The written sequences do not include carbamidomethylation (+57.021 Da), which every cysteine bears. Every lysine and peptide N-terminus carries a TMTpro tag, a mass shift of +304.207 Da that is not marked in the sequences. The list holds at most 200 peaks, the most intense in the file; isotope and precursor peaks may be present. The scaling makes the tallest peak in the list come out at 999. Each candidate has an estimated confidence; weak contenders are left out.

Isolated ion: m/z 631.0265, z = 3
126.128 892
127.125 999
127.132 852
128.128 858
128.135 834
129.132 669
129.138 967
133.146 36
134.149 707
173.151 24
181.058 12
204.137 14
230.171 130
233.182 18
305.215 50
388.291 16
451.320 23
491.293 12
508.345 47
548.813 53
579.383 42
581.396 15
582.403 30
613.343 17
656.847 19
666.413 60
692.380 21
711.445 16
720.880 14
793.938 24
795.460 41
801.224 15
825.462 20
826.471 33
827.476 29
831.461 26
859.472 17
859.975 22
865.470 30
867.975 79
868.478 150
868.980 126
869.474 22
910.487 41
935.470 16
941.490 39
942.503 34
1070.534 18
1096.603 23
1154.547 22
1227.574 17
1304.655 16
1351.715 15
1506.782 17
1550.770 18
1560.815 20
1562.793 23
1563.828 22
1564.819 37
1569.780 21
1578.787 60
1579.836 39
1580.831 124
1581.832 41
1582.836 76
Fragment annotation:
y(1) +K: 451.320
y(2) +G: 508.345
y(3) +A: 579.383
y(4) +S: 666.413
y(5) +E: 795.460
y(6) +D: 910.487
y(8) +ED: 1154.547
b(3)^2+ +KED: 491.293
b(4) +D: 1096.603
b(4)^2+: 548.813
b(5)^2+ +E: 613.343
b(6)^2+ +S: 656.847
b(7)^2+ +A: 692.380
b(8)^2+ +G: 720.880
whole tag: 305.215
reporter: 126.128
reporter: 127.125
reporter: 127.132
reporter: 128.128
reporter: 128.135
reporter: 129.132
reporter: 129.138
reporter: 133.146
reporter: 134.149
Best candidate: KEDDESAGK
Est. probability: 0.99
Could also be: none
Modifications: only the fixed ones | Theoretical neutral mass: 1890.0516 Da | Mass error: +3.2 ppm | Share of listed intensity explained: 83% | Bonds covered: 7 of 8 | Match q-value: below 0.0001 | Protein match: Leucine-rich repeat-containing protein 7 (Lrrc7, Q80TE7) | Protein's organism: Mus musculus | Precursor neutral mass: 1890.058 Da | Order not shown by the fragments: E2-D3

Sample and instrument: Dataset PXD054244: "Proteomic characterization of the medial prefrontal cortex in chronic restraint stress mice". Source organism: Mus musculus. Proteins were proteolysed with trypsin. Instrument for these spectra: Orbitrap Fusion Lumos.